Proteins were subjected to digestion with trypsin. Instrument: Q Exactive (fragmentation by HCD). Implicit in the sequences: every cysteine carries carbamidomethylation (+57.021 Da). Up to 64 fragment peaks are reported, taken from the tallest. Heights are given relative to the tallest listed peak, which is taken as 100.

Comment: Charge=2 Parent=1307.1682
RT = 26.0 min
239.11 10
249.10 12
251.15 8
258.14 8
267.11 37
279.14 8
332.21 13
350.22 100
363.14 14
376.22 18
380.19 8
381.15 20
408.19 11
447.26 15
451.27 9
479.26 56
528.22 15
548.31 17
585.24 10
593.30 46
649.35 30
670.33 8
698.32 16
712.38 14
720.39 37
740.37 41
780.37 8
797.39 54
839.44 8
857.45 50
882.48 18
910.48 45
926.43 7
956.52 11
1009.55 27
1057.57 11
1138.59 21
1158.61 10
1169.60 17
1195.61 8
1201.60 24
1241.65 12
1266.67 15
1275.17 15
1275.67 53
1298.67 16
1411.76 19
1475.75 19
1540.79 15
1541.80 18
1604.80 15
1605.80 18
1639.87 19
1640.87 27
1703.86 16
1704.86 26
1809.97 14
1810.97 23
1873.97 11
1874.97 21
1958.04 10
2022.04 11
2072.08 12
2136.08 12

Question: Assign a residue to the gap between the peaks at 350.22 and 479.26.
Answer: For a gap of 129.04, the match is glutamate (E), with residue mass 129.04.

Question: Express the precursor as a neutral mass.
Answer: M = (m/z − 1.00728) × 2 = 2612.322 Da.

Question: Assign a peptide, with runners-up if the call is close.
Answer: VIHENFGIVEGLM[Oxidation]TTVHATTATQK (prob. 99%)

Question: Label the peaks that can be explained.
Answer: {"239.11": "int HE-CO", "249.10": "int HE-H2O", "251.15": "int IH", "258.14": "y(2)-NH3", "267.11": "int HE", "332.21": "b(3)-H2O", "350.22": "b(3)", "363.14": "int HEN-H2O", "376.22": "y(3)", "380.19": "int IHE", "381.15": "int HEN", "447.26": "y(4)", "451.27": "a(4)", "479.26": "b(4)", "528.22": "int HENF", "548.31": "y(5)", "593.30": "b(5)", "649.35": "y(6)", "712.38": "a(6)", "720.39": "y(7)", "740.37": "b(6)", "780.37": "b(7)-NH3", "797.39": "b(7)", "839.44": "y(8)-H2O", "857.45": "y(8)", "882.48": "a(8)", "910.48": "b(8)", "956.52": "y(9)", "1009.55": "b(9)", "1057.57": "y(10)", "1138.59": "b(10)", "1158.61": "y(11)", "1195.61": "b(11)", "1241.65": "y(12)-CH4SO", "1275.17": "precursor-CH4SO^2", "1298.67": "precursor-NH3^2", "1411.76": "y(14)-CH4SO", "1475.75": "y(14)", "1540.79": "y(15)-CH4SO", "1541.80": "y(15)-CH4SO 13C", "1604.80": "y(15)", "1605.80": "y(15) 13C", "1639.87": "y(16)-CH4SO", "1640.87": "y(16)-CH4SO 13C", "1703.86": "y(16)", "1704.86": "y(16) 13C", "1809.97": "y(18)-CH4SO", "1810.97": "y(18)-CH4SO 13C", "1873.97": "y(18)", "1874.97": "y(18) 13C"}

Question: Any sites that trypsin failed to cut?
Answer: No site was missed.